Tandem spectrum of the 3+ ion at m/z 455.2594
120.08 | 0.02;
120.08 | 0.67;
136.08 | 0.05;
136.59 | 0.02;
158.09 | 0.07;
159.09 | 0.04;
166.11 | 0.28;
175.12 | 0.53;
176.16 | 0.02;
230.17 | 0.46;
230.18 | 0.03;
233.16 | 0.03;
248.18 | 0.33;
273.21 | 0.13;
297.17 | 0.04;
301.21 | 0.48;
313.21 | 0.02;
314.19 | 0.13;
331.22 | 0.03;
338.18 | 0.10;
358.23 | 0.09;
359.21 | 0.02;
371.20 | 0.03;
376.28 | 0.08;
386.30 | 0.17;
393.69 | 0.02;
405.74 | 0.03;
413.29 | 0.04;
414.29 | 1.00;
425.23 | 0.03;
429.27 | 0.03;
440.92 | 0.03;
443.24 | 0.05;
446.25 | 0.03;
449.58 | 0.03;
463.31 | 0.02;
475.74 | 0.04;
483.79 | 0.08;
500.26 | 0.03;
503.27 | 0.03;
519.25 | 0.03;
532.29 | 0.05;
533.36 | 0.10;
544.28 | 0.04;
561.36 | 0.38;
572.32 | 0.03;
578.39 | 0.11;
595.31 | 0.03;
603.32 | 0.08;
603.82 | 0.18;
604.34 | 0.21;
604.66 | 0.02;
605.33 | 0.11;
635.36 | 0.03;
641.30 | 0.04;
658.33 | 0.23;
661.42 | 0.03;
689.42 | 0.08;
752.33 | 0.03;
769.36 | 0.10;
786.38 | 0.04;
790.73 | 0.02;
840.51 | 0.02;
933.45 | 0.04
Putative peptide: (+229.16)-ALFQNTERR, 99%
Modifications: a TMT 6/10/11-plex tag on the N-terminus
Formula: C56[13C]4H99N18[15N]O17
Intensity explained: 70%
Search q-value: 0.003
Taxon: Homo sapiens
Peaks accounted for: 175.12 y1 | 331.22 y2 | 166.11 y2²⁺ | 338.18 y5²⁺ | 475.74 y7²⁺ | 532.29 y8²⁺ | 301.21 b1 | 414.29 b2 | 561.36 b3 | 689.42 b4 | 158.09 y1-NH3 | 313.21 y2-H2O | 314.19 y2-NH3 | 443.24 y3-NH3 | 544.28 y4-NH3 | 658.33 y5-NH3 | 786.38 y6-NH3 | 393.69 y6-NH3²⁺ | 933.45 y7-NH3 | 273.21 a1 | 386.30 a2 | 533.36 a3 | 661.42 a4 | 449.58 precursor-NH3³⁺ | 120.08 immonium F | 230.17 cleaved tag

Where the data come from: Taxon: Homo sapiens. Sample conditions: material: lung tissue; clinical group: never-smoker lung adenocarcinoma without EGFR or ALK alteration; extract: tryptic peptides, high-pH reversed-phase fraction, global proteome; fraction: 12. Digestion was done with trypsin. The mass spectrometer used was Q Exactive, with HCD as the fragmentation method.